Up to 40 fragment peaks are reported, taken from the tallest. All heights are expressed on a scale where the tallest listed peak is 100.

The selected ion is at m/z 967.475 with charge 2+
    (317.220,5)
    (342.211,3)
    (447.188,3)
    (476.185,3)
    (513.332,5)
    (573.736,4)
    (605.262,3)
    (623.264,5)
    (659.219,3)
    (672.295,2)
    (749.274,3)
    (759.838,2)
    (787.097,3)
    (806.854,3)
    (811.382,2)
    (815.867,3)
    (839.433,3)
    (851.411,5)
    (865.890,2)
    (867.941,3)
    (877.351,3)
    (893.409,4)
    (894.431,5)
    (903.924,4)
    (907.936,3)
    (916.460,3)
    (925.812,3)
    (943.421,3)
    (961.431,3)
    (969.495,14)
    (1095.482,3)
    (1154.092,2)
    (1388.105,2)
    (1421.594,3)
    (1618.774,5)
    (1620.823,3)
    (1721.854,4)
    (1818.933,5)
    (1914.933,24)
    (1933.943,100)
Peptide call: DVTHSTMNVVWEPVLGK plus a sodium ion in place of a proton (+21.982 Da), site not determined
Probability: 30%
Ions assigned:
precursor+ 1933.94
y16+ 1818.93
y14+ 1618.77
y3+ 317.22
b16++ 894.43
y15-H2O++ 851.41
y5+ 513.33
b12+ 1421.59
b13++ 759.84

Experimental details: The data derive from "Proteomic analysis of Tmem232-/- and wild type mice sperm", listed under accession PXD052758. Sample from Mus musculus. The sample: material: sperm from caudal epididymis; time: 8 weeks old; multiplexed genotypes: Tmem232 knockout and wild type. Enzymatic digestion was performed using trypsin. Acquisition instrument: timsTOF Pro. Multiply charged fragments may be listed at their singly charged m/z, since the data were charge-deconvoluted.